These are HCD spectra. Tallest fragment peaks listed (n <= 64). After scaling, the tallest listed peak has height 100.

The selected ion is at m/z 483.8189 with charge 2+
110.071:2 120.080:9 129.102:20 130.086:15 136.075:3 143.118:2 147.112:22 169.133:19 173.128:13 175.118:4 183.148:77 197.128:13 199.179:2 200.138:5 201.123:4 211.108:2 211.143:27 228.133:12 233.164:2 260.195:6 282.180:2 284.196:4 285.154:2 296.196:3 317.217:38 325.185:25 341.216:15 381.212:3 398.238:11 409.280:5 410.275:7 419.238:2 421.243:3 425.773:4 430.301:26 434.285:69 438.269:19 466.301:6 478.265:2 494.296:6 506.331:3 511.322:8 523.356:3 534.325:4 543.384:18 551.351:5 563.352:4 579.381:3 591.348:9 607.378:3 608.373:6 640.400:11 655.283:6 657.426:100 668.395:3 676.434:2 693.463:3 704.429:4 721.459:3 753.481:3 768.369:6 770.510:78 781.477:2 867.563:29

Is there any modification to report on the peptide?
No, there is none to report.

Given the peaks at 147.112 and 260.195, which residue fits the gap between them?
Taking the difference yields 113.083, in agreement with leucine or isoleucine (L/I), residue mass 113.084.

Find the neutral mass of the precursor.
Multiplying (m/z − 1.00728) by 2 gives a neutral mass of 965.623 Da.

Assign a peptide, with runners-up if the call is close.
{"VPLNLIGLK": 0.99}

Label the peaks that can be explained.
657.426 = y6 | 770.510 = y7 | 183.148 = PL-CO internal | 434.285 = y8(2+) | 317.217 = y3 | 867.563 = y8 | 211.143 = PL internal | 430.301 = y4 | 325.185 = PLN internal | 147.112 = y1 | 129.102 = y1-H2O | 438.269 = PLNL internal | 169.133 = a2 | 543.384 = y5 | 130.086 = y1-NH3 | 341.216 = LNL internal | 197.128 = b2 | 228.133 = LN internal | 398.238 = NLIG internal | 640.400 = y6-NH3 | 260.195 = y2 | 608.373 = PLNLIG internal | 200.138 = LN-CO internal | 551.351 = PLNLI internal | 425.773 = y8-NH3(2+) | 284.196 = LIG internal | 753.481 = y7-NH3